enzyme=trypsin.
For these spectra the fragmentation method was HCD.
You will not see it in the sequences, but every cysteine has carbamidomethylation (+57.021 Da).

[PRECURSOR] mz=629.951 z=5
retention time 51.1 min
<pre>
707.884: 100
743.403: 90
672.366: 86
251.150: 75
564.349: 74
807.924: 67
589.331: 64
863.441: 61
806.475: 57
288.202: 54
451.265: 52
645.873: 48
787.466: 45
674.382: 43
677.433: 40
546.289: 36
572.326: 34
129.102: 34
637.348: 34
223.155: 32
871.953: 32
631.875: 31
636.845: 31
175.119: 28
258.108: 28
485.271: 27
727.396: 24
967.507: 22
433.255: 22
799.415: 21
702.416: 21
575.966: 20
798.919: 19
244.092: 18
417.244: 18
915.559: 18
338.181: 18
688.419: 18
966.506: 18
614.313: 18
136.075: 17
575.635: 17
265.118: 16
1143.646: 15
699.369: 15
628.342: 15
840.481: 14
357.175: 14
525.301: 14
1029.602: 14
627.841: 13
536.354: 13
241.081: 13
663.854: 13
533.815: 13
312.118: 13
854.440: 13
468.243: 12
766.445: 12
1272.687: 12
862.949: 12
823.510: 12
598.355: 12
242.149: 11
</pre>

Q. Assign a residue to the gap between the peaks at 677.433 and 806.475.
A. They sit 129.042 apart, and that matches glutamate (E) (residue mass 129.043).

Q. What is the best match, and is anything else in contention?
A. HLSIILEKDQLIQEAAAENNKLKEEIR, high, 99%

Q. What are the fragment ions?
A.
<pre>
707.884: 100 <y12++>
743.403: 90 <y13++>
672.366: 86 <y11++>
251.150: 75 <b2+>
564.349: 74 <b5+>
807.924: 67 <y14++>
589.331: 64 <b10++>
863.441: 61 <y15-NH3++>
806.475: 57 <b7+>
288.202: 54 <y2+>
451.265: 52 <b4+>
645.873: 48 <b11++>
787.466: 45 <y6+>
674.382: 43 <y5+>
677.433: 40 <b6+>
546.289: 36 <y4+>
572.326: 34 <y9++>
129.102: 34 <n/a>
637.348: 34 <y10++ iso1>
223.155: 32 <a2+>
871.953: 32 <y15++>
631.875: 31 <n/a>
636.845: 31 <y10++>
175.119: 28 <y1+>
258.108: 28 <internal-QE>
485.271: 27 <internal-KDQL>
727.396: 24 <n/a>
967.507: 22 <n/a>
433.255: 22 <b4-H2O+>
799.415: 21 <y14-NH3++>
702.416: 21 <b12++>
575.966: 20 <n/a>
798.919: 19 <y14-H2O++>
244.092: 18 <internal-DQ>
417.244: 18 <y3+>
915.559: 18 <y7+>
338.181: 18 <b3+>
688.419: 18 <n/a>
966.506: 18 <n/a>
614.313: 18 <n/a>
136.075: 17 <n/a>
575.635: 17 <n/a>
265.118: 16 <n/a>
1143.646: 15 <y9+>
699.369: 15 <y12-NH3++>
628.342: 15 <y10-H2O++ iso1>
840.481: 14 <n/a>
357.175: 14 <internal-DQL>
525.301: 14 <b9++>
1029.602: 14 <y8+>
627.841: 13 <y10-H2O++>
536.354: 13 <a5+>
241.081: 13 <n/a>
663.854: 13 <y11-NH3++>
533.815: 13 <n/a>
312.118: 13 <n/a>
854.440: 13 <n/a>
468.243: 12 <n/a>
766.445: 12 <b13++>
1272.687: 12 <y10+>
862.949: 12 <y15-H2O++>
823.510: 12 <n/a>
598.355: 12 <n/a>
242.149: 11 <internal-QL>
</pre>

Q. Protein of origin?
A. Golgin subfamily B member 1 (GOLGB1, Q14789), residues 2487 to 2513.

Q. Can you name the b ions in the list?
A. b2, b3, b4, b5, b6, b7, b9, b10, b11, b12 and b13.

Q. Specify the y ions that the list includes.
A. y1, y2, y3, y4, y5, y6, y7, y8, y9, y10, y11, y12, y13, y14 and y15.

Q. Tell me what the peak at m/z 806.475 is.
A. m/z 806.475 is b7+: the first 7 residues (HLSIILE), charge 1+.